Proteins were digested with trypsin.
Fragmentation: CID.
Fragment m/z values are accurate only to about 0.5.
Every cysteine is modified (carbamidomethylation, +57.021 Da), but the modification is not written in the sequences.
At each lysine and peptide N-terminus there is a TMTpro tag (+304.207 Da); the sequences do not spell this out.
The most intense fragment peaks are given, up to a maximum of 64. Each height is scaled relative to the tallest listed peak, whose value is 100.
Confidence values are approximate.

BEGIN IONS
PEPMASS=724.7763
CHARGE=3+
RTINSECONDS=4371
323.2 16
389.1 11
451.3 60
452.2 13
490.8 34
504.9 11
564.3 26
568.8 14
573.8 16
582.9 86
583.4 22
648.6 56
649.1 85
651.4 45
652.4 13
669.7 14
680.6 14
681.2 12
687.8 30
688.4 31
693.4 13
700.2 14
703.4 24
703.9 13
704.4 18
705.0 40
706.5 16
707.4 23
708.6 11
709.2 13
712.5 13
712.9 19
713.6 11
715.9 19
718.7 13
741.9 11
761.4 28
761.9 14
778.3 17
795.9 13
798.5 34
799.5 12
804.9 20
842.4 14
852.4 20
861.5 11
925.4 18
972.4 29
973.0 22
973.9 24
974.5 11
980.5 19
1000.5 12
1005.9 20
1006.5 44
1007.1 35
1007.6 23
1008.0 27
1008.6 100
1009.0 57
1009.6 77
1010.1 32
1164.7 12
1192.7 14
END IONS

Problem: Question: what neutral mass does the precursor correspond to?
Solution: 2171.307 Da, from (m/z − 1.00728) × 3.

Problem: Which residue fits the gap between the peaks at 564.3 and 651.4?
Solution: The gap equals 87.1 and corresponds to serine (S), which has a residue mass of 87.0.

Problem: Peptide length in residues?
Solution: Its length is 11 residues.

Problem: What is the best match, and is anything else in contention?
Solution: KENPSPLFSIK, 0.99

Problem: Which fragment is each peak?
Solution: y1 = 451.3 | y1+i = 452.2 | b3^2 = 490.8 | y6^2 = 504.9 | y2 = 564.3 | b5-18^2 = 573.8 | b5^2 = 582.9 | y3 = 651.4 | y3+i = 652.4 | b7^2 = 688.4 | b8^2 = 761.4 | b9-18^2 = 795.9 | y4 = 798.5 | y4+i = 799.5 | b9^2 = 804.9 | b10^2 = 861.5 | b3 = 980.5 | y6 = 1008.6 | b5 = 1164.7 | y8 = 1192.7